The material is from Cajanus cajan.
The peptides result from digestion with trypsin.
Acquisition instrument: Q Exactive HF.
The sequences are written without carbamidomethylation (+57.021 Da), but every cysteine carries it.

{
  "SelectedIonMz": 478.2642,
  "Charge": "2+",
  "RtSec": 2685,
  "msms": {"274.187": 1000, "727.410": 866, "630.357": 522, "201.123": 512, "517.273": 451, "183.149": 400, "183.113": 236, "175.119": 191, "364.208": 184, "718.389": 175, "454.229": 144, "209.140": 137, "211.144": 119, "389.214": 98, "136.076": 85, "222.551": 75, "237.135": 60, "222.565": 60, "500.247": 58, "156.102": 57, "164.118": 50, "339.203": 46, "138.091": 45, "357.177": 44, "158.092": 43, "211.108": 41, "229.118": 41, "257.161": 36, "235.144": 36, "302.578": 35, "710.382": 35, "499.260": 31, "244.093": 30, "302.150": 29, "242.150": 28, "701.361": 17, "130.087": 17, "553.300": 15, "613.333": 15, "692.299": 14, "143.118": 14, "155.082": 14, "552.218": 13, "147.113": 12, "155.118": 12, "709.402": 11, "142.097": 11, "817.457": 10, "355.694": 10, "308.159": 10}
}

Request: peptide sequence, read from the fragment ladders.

The precursor ion at m/z 478.2642 carries charge 2+, so its neutral mass is 954.514 Da.

y ladder as read from the C-terminus, with water plus a proton (19.018) as the base:
y1 175.119: +156.101 = R
y2 274.187: +99.068 = V
y3 389.214: +115.027 = D
y4 517.273: +128.059 = Q
y5 630.357: +113.084 = L/I
y6 727.410: +97.053 = P
Intact peptide (MH+) less the final y ion: 228.11 = a gap that may be D + L/I, or E + V, or M + P (this step gives no order)

So far the sequence reads {228.11}PLQDVR, with masses in place of the unread parts. L stands for leucine or isoleucine, which have the same mass.

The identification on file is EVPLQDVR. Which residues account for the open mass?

EV accounts for the 228.11 gap (calc. 228.111).
Its calculated mass is 954.513 Da, and the precursor gives 954.514.

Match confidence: 99%
What each peak is: y1 = 175.119, y2 = 274.187, y3 = 389.214, y4 = 517.273, y5 = 630.357, y6 = 727.410, y6^2+ = 364.208, b2 = 229.118, y1-17 = 158.092, y2-17 = 257.161, y4-18 = 499.260, y4-17 = 500.247, y5-17 = 613.333, y6-18 = 709.402, y6-17 = 710.382, y6-17^2+ = 355.694, b2-18 = 211.108, b3-18 = 308.159, a2 = 201.123, int(PL-28) = 183.149, int(PL) = 211.144, int(LQ) = 242.150, int(QD) = 244.093, int(PLQ) = 339.203, int(LQD) = 357.177, int(PLQD) = 454.229, int(PLQDV) = 553.300